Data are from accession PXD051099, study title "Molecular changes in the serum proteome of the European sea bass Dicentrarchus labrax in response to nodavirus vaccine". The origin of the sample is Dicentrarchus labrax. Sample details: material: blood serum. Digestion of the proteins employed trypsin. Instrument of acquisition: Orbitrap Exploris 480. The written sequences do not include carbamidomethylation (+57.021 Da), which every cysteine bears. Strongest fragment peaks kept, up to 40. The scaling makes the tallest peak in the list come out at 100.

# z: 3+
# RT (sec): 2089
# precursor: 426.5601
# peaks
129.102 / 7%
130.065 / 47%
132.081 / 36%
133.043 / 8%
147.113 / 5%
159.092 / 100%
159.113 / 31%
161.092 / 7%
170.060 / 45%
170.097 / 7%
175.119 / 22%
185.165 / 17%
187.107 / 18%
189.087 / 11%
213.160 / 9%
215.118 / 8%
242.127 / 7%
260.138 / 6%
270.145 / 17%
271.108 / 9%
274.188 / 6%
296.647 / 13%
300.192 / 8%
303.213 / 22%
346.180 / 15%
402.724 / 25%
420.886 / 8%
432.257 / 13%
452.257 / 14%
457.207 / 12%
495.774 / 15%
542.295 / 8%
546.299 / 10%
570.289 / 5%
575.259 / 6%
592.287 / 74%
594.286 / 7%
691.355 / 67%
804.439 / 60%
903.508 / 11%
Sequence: WTSVLVCEKR
Match confidence: 99%
Alternative assignments: nothing close
PTMs: only the fixed ones; Chemical formula: C56H92N16O16S; Calculated monoisotopic mass: 1276.6598 Da; Precursor mass error: -1.0 ppm; Matched intensity: 72%; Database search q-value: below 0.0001; Source protein: Sushi domain-containing protein (LOC127362481, A0A8P4GD71); Residues: 136-145; Taxon: Dicentrarchus labrax
Peaks accounted for:
133.043  imm C(cam)
159.092  imm W
159.113  int(SV-28)
161.092  int(TS-28)
175.119  y(1)
185.165  int(VL-28)
187.107  int(SV)
189.087  int(TS)
213.160  int(VL)
260.138  a(2)
296.647  y(4)^2
300.192  int(SVL)
303.213  y(2)
346.180  y(5)^2
402.724  y(6)^2
420.886  precursor-17^3
432.257  y(3)
452.257  y(7)^2
495.774  y(8)^2
546.299  y(9)^2
575.259  y(4)-17
592.287  y(4)
691.355  y(5)
804.439  y(6)
903.508  y(7)